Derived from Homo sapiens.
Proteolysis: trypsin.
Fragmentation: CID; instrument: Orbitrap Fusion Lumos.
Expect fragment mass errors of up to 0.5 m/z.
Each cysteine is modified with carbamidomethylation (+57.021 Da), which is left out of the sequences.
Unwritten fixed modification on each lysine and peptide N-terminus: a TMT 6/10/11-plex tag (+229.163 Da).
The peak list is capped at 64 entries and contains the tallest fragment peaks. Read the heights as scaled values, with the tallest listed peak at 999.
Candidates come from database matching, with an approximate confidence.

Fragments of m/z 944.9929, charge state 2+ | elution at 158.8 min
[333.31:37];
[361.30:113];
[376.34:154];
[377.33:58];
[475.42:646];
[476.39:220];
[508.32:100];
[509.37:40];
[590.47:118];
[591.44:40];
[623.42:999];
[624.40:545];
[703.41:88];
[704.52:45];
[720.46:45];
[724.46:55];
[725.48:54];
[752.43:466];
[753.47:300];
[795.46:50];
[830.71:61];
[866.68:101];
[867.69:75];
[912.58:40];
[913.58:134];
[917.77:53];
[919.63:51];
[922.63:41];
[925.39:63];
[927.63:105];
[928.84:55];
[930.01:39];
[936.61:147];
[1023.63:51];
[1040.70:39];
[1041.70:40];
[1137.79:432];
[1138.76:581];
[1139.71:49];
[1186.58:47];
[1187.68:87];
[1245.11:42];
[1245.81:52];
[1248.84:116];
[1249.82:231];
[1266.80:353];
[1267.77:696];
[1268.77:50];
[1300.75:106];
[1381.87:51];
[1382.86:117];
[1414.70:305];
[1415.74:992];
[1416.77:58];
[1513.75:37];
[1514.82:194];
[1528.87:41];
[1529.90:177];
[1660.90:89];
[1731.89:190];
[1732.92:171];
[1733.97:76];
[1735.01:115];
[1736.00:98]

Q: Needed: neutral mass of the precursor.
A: 1887.971 Da, the result of (m/z minus 1.00728) times 2.

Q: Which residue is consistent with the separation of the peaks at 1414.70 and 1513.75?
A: Gap of 99.05 observed, consistent with residue mass 99.07 for valine (V).

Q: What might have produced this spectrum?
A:
1. MFDEPSSYLDVK, very high

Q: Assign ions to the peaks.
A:
623.42	b(3)
475.42	y(2)
624.40	b(3) 13C
752.43	b(4)
1137.79	y(8)
1266.80	y(9)
1414.70	b(10)
1249.82	y(9)-NH3
476.39	y(2) 13C
376.34	y(1)
590.47	y(3)
1248.84	y(9)-H2O
361.30	b(1)
866.68	y(5)
508.32	b(2)
703.41	y(4)
724.46	a(4)
1381.87	y(10)
1186.58	b(8)
704.52	y(4) 13C
1528.87	y(11)
509.37	b(2) 13C
591.44	y(3) 13C
1040.70	y(7)
333.31	a(1)
1513.75	b(11)

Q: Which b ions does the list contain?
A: b1, b2, b3, b4, b8, b10 and b11.